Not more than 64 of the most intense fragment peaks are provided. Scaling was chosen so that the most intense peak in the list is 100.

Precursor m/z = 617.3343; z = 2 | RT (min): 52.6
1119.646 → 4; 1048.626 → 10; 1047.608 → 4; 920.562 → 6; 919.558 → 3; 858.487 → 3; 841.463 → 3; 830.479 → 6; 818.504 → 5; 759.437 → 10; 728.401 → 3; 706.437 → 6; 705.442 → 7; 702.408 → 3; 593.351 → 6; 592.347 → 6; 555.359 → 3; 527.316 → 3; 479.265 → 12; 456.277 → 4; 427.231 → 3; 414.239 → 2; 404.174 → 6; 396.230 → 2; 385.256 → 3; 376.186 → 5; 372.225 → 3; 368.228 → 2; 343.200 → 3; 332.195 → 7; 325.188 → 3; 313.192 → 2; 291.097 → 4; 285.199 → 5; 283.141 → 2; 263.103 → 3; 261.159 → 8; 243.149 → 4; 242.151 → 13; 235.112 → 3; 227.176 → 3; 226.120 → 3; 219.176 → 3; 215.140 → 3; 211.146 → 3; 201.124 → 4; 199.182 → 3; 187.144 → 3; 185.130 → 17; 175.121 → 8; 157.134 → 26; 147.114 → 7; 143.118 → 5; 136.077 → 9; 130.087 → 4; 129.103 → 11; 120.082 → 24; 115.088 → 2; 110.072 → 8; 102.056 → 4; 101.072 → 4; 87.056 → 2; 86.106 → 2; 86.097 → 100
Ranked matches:
#1 (fo)-DFLAGGVAAAVSK, 0.40
Measured neutral mass: 1232.654 Da
Ion assignments: 147.114 is y1 +K; 702.408 is y8; 759.437 is y9 +G; 830.479 is y10 +A; 291.097 is b2 +(fo)-DF; 404.174 is b3 +L; 129.103 is y1-H2O; 130.087 is y1-NH3; 343.200 is y8-NH3++; 263.103 is a2; 376.186 is a3; 242.151 is int. LAG; 332.195 is int. FLA; 86.097 is immonium L/I; 120.082 is immonium F

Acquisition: The sample was prepared from Homo sapiens. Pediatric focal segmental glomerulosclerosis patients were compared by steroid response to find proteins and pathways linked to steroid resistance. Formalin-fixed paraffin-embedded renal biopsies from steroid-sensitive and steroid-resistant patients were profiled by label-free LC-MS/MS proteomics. Sample details: material: kidney biopsy, formalin-fixed paraffin-embedded; clinical group: focal segmental glomerulosclerosis (children). The digesting enzyme was trypsin. How were the spectra acquired? On Q Exactive HF, using HCD.